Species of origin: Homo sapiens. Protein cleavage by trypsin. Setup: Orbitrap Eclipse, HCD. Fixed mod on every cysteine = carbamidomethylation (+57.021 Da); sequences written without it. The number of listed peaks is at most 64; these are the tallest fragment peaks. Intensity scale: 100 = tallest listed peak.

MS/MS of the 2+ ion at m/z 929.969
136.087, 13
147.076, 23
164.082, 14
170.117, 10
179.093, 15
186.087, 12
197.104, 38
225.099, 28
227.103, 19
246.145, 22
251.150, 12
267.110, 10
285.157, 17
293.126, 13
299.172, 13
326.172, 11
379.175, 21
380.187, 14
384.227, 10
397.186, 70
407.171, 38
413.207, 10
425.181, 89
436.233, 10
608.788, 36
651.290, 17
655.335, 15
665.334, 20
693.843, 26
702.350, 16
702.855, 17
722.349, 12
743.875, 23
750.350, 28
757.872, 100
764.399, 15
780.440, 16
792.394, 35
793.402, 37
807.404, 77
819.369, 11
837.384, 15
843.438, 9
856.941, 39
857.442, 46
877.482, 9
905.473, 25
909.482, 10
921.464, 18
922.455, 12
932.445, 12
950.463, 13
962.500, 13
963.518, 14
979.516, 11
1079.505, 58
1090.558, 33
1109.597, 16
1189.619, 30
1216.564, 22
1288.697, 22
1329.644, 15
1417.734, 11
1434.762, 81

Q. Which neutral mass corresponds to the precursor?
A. The neutral mass is 1857.923 Da, from (m/z − 1.00728) × 2.

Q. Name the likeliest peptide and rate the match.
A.
* AESHPEVSIEHLGQVVQ (high)

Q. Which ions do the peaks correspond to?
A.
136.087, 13 n/a
147.076, 23 y1
164.082, 14 n/a
170.117, 10 n/a
179.093, 15 n/a
186.087, 12 int GQ
197.104, 38 int SH-CO
225.099, 28 int SH
227.103, 19 int PE
246.145, 22 y2
251.150, 12 int HL
267.110, 10 int EH
285.157, 17 int GQV
293.126, 13 n/a
299.172, 13 int LGQ
326.172, 11 int PEV
379.175, 21 n/a
380.187, 14 n/a
384.227, 10 int GQVV
397.186, 70 a4
407.171, 38 b4-H2O
413.207, 10 int PEVS
425.181, 89 b4
436.233, 10 int HLGQ
608.788, 36 b11 2+
651.290, 17 n/a
655.335, 15 int PEVSIE
665.334, 20 b12 2+
693.843, 26 b13 2+
702.350, 16 n/a
702.855, 17 n/a
722.349, 12 a7
743.875, 23 n/a
750.350, 28 b7
757.872, 100 b14 2+
764.399, 15 n/a
780.440, 16 y7
792.394, 35 n/a
793.402, 37 n/a
807.404, 77 b15 2+
819.369, 11 b8-H2O
837.384, 15 b8
843.438, 9 n/a
856.941, 39 b16 2+
857.442, 46 b16 2+ isotope
877.482, 9 n/a
905.473, 25 n/a
909.482, 10 y8
921.464, 18 precursor-NH3 2+
922.455, 12 n/a
932.445, 12 b9-H2O
950.463, 13 b9
962.500, 13 n/a
963.518, 14 n/a
979.516, 11 n/a
1079.505, 58 b10
1090.558, 33 n/a
1109.597, 16 y10
1189.619, 30 n/a
1216.564, 22 b11
1288.697, 22 n/a
1329.644, 15 b12
1417.734, 11 y13-NH3
1434.762, 81 y13